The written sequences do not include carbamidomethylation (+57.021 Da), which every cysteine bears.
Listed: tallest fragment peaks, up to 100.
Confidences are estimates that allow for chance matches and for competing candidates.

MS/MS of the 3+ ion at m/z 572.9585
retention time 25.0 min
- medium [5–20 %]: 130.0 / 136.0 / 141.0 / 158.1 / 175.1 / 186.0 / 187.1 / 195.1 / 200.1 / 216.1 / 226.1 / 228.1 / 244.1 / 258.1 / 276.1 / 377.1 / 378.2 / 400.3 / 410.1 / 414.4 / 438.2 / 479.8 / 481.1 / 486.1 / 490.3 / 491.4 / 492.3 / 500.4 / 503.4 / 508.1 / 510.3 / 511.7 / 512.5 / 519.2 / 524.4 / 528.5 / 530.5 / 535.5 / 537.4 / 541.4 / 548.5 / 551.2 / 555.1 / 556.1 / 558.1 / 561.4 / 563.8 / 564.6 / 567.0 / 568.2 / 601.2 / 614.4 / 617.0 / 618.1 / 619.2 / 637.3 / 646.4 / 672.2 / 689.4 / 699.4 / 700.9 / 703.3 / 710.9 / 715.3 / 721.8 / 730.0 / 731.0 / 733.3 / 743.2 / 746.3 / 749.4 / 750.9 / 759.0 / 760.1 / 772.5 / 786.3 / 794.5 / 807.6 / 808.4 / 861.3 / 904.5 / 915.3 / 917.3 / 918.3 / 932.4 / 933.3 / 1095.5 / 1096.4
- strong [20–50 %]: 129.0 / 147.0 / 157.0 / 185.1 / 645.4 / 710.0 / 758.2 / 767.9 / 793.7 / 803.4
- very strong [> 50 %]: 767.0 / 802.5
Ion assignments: y1 (147.0); y2 (276.1); y3 (377.1); y4 (490.3); y6 (733.3); y7 (861.3); y8 (932.4); y9 (1095.5); y10²⁺ (617.0); y11²⁺ (645.4); y12²⁺ (710.0); y13²⁺ (767.0); y14²⁺ (802.5); y14³⁺ (535.5); b2 (185.1); b11²⁺ (614.4); b13²⁺ (721.8); y1-H2O (129.0); y2-H2O (258.1); y6-H2O (715.3); y12-H2O²⁺ (700.9); a2 (157.0); immonium Y (136.0); y3 iso1 (378.2); y8 iso1 (933.3); y9 iso1 (1096.4)
Call: LANEGHYAQDKITEK
Conf.: 99%
Mods: none
Chemical formula: C74H117N21O26
Monoisotopic mass: 1715.8479 Da
Precursor error: +3.4 ppm
Matched intensity: 46%
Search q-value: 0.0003

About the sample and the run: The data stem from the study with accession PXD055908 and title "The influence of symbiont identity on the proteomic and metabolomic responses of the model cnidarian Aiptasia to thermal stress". organism=Exaiptasia diaphana. The sample: material: host tissue fraction (symbionts removed). The protein sample was treated with trypsin for digestion. Data were collected with HCD fragmentation on Orbitrap Fusion Lumos. MS2 resolution: low (0.5 m/z tolerance).